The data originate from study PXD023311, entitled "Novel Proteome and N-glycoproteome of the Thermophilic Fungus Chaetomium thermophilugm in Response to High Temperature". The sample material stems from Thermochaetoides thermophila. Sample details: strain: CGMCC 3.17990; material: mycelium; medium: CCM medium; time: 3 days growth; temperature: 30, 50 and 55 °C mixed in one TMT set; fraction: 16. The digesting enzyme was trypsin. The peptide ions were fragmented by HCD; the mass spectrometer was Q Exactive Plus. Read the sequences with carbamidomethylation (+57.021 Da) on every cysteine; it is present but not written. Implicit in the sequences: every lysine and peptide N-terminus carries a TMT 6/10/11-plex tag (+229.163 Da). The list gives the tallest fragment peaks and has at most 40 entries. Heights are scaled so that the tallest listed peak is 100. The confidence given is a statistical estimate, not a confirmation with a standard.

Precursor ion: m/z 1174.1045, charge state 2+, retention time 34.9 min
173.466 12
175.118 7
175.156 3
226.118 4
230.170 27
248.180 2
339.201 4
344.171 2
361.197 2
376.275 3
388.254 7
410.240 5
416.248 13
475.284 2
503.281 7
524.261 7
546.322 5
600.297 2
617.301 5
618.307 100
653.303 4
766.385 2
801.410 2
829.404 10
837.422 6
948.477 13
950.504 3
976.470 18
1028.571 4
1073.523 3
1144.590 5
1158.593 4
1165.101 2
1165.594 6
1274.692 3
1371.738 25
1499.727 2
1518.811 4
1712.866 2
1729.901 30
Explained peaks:
y1 +R 175.118
y2 +W 361.197
y3 +Y 524.261
y4 +E 653.303
y5 +I 766.385
y6 +A 837.422
y7 +I 950.504
y10 +VPQ 1274.692
y11 +P 1371.738
y12 +F 1518.811
y14 +PN 1729.901
b1 +W 416.248
b2 +S 503.281
b3 +D 618.307
b5 +PN 829.404
b6 +F 976.470
b7 +P 1073.523
y2-NH3 344.171
y9-NH3 1158.593
y14-NH3 1712.866
b3-H2O 600.297
a1 388.254
a2 475.284
a5 801.410
a6 948.477
precursor-H2O++ 1165.101
precursor-NH3++ 1165.594
internal PQ 226.118
internal PQI 339.201
internal PQIA 410.240
intact tag 230.170
Candidate: WSDPNFPVPQIAIEYWR
Match confidence: 99%
Not ruled out: none
Chemical formula: C110[13C]4H160N25[15N]O28
Theoretical neutral mass: 2346.2000 Da
Error: -2.4 ppm
Share of listed intensity explained: 89%
Bond coverage: 13 of 16
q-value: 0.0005
From protein: Alternative oxidase (CTHT_0031430, G0S4L5)
Residues: 138-154
Organism: Chaetomium thermophilum
Order taken from the database: P4-N5, V8-Q10